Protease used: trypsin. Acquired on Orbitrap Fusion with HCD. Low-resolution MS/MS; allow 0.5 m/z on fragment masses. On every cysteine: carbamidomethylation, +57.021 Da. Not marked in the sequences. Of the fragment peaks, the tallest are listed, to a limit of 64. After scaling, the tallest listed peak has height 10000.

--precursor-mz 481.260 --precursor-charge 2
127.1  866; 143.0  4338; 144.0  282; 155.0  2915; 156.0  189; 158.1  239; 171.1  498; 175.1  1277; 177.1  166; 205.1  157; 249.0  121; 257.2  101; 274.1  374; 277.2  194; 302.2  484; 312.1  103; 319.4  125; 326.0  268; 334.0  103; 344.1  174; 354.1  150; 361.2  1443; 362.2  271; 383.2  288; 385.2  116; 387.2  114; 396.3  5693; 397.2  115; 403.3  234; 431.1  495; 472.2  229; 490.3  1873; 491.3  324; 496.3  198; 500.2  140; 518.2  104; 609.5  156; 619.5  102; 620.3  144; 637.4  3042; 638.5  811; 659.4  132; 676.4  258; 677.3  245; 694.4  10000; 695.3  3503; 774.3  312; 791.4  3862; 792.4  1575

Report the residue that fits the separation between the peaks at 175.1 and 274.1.
Peak-to-peak difference 99.0; matches valine (V), residue mass 99.1.

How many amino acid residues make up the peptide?
9 amino acid residues.

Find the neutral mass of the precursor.
960.505 Da, which is the difference m/z − 1.00728 multiplied by 2.

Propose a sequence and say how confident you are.
1) GIPGFESVR - 99%

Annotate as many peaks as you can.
{"a_2": 143.0, "y_1-NH3": 158.1, "b_2": 171.1, "y_1": 175.1, "y_2": 274.1, "y_3": 361.2, "y_3 isotope": 362.2, "y_7 2+": 396.3, "y_4": 490.3, "y_4 isotope": 491.3, "y_5": 637.4, "y_5 isotope": 638.5, "y_6-H2O": 676.4, "y_6": 694.4, "y_6 isotope": 695.3, "y_7-NH3": 774.3, "y_7": 791.4, "y_7 isotope": 792.4}

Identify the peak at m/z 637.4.
You are looking at y_5 at m/z 637.4, which corresponds to the last 5 residues (FESVR), charge 1+.

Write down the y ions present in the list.
y1, y2, y3, y4, y5, y6 and y7.

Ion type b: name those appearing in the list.
b2.

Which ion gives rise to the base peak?
The annotation at m/z 694.4 is y_6, which stands for the last 6 residues (GFESVR), charge 1+.